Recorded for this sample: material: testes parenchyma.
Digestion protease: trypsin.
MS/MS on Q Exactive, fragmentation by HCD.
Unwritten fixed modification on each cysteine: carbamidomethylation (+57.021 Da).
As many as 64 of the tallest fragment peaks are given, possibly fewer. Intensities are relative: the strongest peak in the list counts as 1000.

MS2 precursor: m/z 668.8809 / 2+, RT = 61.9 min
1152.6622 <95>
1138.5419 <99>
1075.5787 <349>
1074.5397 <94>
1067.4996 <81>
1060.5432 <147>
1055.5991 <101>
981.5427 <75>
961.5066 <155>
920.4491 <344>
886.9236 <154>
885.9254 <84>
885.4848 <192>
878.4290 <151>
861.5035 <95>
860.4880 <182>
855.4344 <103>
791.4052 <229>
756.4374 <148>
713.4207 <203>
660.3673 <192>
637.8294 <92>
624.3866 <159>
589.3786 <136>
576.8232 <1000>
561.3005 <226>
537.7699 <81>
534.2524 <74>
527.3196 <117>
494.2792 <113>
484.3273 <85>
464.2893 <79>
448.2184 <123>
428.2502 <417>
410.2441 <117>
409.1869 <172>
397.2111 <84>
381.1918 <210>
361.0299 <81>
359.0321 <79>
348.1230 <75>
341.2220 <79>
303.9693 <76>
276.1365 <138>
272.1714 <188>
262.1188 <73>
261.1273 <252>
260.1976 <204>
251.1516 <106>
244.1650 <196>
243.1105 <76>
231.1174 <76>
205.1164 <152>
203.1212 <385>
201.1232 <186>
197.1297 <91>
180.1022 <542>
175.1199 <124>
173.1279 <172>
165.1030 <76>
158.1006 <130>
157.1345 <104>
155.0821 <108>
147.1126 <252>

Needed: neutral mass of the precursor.
1335.747 Da; that is (m/z − 1.00728) times 2.

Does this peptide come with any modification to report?
No modifications to list.

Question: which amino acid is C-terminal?
Arginine (R).

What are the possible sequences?
  LAPGLENSAVIPR (confidence 0.99)

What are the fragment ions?
157.1345 is a2, 175.1199 is y1, 272.1714 is y2, 397.2111 is int. PGLE, 484.3273 is y4, 576.8232 is y11++, 624.3866 is y6-H2O, 660.3673 is prec-NH3++, 756.4374 is y7, 885.4848 is y8, 981.5427 is y9-NH3, 1055.5991 is y10, 1152.6622 is y11
Another precursor seems to contribute: IM[+15.9949]NTFSVVPSPK [z=2] - 147.1126 is y1, 244.1650 is y2, 261.1273 is b2, 428.2502 is y4, 527.3196 is y5, 713.4207 is y7, 860.4880 is y8, 1075.5787 is y10